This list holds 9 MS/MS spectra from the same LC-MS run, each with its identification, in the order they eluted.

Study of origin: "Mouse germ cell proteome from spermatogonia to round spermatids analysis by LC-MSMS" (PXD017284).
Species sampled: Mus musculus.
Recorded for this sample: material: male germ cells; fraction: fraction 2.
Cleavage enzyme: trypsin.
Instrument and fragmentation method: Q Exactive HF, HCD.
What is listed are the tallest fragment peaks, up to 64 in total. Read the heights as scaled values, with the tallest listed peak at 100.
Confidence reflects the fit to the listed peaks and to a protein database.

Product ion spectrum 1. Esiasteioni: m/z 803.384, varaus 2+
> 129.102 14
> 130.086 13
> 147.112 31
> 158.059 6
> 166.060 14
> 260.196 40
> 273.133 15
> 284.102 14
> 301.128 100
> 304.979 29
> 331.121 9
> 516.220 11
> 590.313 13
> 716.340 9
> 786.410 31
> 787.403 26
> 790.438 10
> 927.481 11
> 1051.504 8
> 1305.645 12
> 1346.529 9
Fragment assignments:
147.112	y(1)
260.196	y(2)
590.313	y(6)
927.481	y(9)
1305.645	y(12)
301.128	b(2)
516.220	b(4)
129.102	y(1)-18
130.086	y(1)-17
273.133	a(2)
331.121	AGSD internal
Possible identities:
#1 YHSQYHTVAGSDIK - 0.99
Intensity explained: 63% | Species: Mus musculus

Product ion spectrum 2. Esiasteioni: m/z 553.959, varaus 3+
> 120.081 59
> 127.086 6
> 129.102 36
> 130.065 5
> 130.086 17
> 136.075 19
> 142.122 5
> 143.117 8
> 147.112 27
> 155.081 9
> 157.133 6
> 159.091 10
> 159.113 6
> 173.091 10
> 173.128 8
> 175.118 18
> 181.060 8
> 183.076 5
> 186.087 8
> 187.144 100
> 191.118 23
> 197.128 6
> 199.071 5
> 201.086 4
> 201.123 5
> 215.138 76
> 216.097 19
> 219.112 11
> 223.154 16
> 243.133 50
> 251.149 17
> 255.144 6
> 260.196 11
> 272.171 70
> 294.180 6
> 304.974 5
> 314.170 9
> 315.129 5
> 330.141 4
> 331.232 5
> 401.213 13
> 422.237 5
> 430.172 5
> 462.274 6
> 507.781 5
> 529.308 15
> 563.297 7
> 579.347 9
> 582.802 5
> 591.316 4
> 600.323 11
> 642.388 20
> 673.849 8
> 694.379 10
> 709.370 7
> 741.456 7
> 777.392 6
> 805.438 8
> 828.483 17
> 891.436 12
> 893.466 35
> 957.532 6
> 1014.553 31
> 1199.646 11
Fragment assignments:
175.118	y(1)
272.171	y(2)
401.213	y(3)
529.308	y(4)
642.388	y(5)
741.456	y(6)
828.483	y(7)
957.532	y(8)
1014.553	y(9)
507.781	y(9)^2+
600.323	y(11)^2+
673.849	y(12)^2+
709.370	y(13)^2+
243.133	b(2)
314.170	b(3)
255.144	y(2)-17
563.297	y(10)-17^2+
591.316	y(11)-18^2+
215.138	a(2)
173.091	EA-28 internal
183.076	EA-18 internal
186.087	GQ internal
191.118	AF-28 internal
201.086	EA internal
219.112	AF internal
315.129	QGE internal
120.081	F immonium
Possible identities:
#1 LEAFGQGESVLKEPR - 0.99
Intensity explained: 51% | Species: Mus musculus

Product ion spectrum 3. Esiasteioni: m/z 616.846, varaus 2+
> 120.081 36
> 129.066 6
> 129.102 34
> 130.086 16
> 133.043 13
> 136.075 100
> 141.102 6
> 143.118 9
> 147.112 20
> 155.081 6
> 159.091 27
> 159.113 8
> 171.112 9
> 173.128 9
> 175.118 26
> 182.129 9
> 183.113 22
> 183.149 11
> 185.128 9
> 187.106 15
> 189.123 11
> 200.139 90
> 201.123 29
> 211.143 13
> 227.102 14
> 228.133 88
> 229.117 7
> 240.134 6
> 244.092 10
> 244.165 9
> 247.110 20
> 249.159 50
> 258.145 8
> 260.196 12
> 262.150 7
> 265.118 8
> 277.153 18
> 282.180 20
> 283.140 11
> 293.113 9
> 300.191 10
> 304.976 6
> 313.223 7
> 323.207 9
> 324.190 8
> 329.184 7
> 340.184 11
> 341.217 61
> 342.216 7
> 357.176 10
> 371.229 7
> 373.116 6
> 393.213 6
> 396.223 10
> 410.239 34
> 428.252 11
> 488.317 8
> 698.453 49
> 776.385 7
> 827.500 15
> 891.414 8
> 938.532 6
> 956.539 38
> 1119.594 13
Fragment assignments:
175.118	y(1)
262.150	y(2)
488.317	y(4)
698.453	y(6)
827.500	y(7)
956.539	y(8)
1119.594	y(9)
277.153	b(2)
341.217	y(6)-17^2+
938.532	y(8)-18
249.159	a(2)
340.184	EPI internal
136.075	Y immonium
Possible identities:
#1 IYEEPIIISR - 0.99
Intensity explained: 34% | Species: Mus musculus

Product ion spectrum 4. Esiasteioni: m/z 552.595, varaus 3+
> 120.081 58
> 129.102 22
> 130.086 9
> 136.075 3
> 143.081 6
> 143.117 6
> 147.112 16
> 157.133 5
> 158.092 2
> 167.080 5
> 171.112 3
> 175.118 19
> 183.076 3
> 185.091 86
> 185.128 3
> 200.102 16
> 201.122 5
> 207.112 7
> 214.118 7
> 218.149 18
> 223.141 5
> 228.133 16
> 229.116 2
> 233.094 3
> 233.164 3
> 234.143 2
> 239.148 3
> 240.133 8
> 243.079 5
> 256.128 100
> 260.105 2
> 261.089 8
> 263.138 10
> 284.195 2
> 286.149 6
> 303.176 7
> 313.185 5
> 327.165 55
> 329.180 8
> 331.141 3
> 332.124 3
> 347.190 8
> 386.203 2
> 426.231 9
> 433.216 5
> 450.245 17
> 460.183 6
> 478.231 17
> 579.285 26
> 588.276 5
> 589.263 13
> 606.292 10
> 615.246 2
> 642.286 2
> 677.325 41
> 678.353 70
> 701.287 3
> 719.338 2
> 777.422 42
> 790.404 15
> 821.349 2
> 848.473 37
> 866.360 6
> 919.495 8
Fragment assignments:
147.112	y(1)
218.149	y(2)
347.190	y(3)
478.231	y(4)
606.292	y(5)
677.325	y(6)
790.404	y(7)
386.203	b(3)
866.360	b(7)
129.102	y(1)-18
130.086	y(1)-17
201.122	y(2)-17
329.180	y(3)-18
588.276	y(5)-18
589.263	y(5)-17
239.148	b(2)-18
240.133	b(2)-17
120.081	b(2)-18^2+
185.091	b(3)-17^2+
615.246	b(5)-17
701.287	b(6)-18
313.185	LAQ internal
331.141	AQM internal
332.124	MEA internal
460.183	AQME internal
Possible identities:
#1 QKEMDSFLAQMEAK - 0.99
Intensity explained: 41% | Species: Mus musculus

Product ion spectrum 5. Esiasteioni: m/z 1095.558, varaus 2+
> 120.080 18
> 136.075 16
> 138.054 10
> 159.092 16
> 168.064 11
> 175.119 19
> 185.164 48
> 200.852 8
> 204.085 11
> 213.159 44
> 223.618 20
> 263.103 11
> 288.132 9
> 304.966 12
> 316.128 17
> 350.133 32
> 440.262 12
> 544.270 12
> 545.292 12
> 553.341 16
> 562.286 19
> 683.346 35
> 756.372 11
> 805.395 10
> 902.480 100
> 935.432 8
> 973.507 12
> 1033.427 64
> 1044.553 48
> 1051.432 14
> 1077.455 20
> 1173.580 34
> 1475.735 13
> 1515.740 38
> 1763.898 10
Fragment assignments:
440.262	y(4)
553.341	y(5)
902.480	y(8)
973.507	y(9)
1044.553	y(10)
1173.580	y(11)
1515.740	y(14)
213.159	b(2)
562.286	b(5)
544.270	b(5)-18
185.164	a(2)
263.103	FD internal
350.133	FDS internal
120.080	F immonium
Possible identities:
#1 IVFDSIDNLEAAPHDIGHVK - 0.90
Intensity explained: 56% | Species: Mus musculus

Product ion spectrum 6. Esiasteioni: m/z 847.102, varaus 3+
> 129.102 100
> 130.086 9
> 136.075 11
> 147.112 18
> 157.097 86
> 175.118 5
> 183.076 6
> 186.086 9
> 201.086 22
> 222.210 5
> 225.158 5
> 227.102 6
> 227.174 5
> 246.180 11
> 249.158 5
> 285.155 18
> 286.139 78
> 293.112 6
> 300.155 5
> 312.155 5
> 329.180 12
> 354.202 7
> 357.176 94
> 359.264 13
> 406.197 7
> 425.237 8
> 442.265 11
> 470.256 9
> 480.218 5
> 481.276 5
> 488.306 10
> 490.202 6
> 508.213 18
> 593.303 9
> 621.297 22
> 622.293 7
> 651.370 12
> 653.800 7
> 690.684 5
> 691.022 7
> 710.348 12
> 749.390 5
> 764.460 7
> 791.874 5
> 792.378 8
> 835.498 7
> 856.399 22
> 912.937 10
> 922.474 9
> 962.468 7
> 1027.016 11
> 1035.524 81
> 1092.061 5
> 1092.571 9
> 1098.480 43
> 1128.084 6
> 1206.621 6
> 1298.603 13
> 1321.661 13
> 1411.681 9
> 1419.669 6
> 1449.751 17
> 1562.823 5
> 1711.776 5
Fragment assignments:
147.112	y(1)
246.180	y(2)
359.264	y(3)
488.306	y(4)
651.370	y(5)
764.460	y(6)
835.498	y(7)
1206.621	y(10)
1321.661	y(11)
1449.751	y(12)
1562.823	y(13)
922.474	y(16)^2+
1035.524	y(18)^2+
1092.061	y(19)^2+
157.097	b(2)
286.139	b(3)
357.176	b(4)
470.256	b(5)
130.086	y(1)-17
1027.016	y(18)-17^2+
129.102	a(2)
329.180	a(4)
442.265	a(5)
183.076	EA-18 internal
201.086	EA internal
227.102	PE internal
293.112	YE internal
300.155	VEA internal
406.197	LYE internal
508.213	PEGSH internal
621.297	PEGSHI internal
136.075	Y immonium
1092.571	y(19)^2+ M+1
Possible identities:
#1 GVEAIPEGSHIKDNEQALYELVK - 0.99
Intensity explained: 73% | Species: Mus musculus

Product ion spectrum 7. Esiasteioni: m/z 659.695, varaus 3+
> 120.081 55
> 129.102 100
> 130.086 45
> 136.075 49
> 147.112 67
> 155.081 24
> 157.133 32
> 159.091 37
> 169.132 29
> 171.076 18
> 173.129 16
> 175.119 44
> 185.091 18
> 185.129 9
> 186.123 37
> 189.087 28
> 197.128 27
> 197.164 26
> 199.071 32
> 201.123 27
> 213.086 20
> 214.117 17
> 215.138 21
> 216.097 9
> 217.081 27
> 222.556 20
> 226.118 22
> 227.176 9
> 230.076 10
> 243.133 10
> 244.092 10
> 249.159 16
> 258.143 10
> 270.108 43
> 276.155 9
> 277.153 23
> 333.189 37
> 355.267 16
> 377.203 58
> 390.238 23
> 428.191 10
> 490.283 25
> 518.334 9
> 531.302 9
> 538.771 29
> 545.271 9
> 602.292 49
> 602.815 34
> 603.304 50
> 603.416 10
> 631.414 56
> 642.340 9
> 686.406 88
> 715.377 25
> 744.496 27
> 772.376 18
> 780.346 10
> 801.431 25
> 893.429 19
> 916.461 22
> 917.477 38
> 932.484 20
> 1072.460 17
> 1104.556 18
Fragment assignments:
147.112	y(1)
276.155	y(2)
377.203	y(3)
490.283	y(4)
686.406	y(6)
801.431	y(7)
916.461	y(8)
355.267	b(3)
518.334	b(4)
631.414	b(5)
744.496	b(6)
129.102	y(1)-18
130.086	y(1)-17
258.143	y(2)-18
169.132	b(3)-18^2+
603.416	a(5)
390.238	LLY internal
136.075	Y immonium
Possible identities:
#1 KLLYLLESTDDPVITEK - 0.99
Intensity explained: 38% | Species: Mus musculus

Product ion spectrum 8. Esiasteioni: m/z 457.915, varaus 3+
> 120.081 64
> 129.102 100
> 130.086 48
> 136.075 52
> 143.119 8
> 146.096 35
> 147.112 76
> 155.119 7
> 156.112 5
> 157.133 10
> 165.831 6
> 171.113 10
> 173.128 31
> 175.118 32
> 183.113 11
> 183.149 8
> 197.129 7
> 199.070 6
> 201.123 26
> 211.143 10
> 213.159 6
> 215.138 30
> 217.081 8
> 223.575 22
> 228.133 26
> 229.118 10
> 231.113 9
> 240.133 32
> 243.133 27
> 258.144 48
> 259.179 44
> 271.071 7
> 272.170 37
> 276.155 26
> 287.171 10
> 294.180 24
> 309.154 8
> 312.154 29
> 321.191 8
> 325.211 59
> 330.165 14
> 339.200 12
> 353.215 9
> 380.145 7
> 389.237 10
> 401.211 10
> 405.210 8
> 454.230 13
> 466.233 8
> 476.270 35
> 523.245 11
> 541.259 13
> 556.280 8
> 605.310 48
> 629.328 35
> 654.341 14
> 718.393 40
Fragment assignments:
147.112	y(1)
276.155	y(2)
389.237	y(3)
476.270	y(4)
605.310	y(5)
718.393	y(6)
240.133	b(2)
339.200	b(3)
454.230	b(4)
541.259	b(5)
654.341	b(6)
129.102	y(1)-18
130.086	y(1)-17
258.144	y(2)-18
321.191	b(3)-18
523.245	b(5)-18
312.154	LES-18 internal
330.165	LES internal
Possible identities:
#1 (-17.03)-QKVDSLLESLEK - 0.99
Intensity explained: 44% | Species: Mus musculus

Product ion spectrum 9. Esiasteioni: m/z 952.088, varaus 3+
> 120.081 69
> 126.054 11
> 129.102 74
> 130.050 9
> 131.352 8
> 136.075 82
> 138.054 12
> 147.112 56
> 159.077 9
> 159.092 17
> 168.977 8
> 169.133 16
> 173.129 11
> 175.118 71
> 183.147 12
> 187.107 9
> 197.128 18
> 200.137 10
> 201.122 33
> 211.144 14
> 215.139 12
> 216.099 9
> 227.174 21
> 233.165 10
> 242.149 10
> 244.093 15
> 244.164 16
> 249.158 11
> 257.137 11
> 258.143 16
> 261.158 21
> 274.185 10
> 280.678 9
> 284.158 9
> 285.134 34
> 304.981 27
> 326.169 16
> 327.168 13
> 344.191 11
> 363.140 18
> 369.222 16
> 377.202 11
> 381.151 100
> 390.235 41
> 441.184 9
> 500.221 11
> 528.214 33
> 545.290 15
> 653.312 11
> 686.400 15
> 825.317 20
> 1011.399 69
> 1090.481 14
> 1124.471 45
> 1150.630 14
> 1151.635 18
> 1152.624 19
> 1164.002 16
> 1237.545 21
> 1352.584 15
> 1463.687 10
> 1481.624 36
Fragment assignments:
175.118	y(1)
825.317	y(6)
1011.399	y(7)
1124.471	y(8)
1352.584	y(10)
1481.624	y(11)
1164.002	y(18)^2+
1237.545	y(19)^2+
244.093	b(2)
381.151	b(3)
528.214	b(4)
363.140	b(3)-18
216.099	a(2)
500.221	a(4)
344.191	FPV internal
120.081	F immonium
159.092	W immonium
Possible identities:
#1 DQHFPVFMNEKEDILWC(+57.02)TEMER - 0.90
Intensity explained: 41% | Species: Mus musculus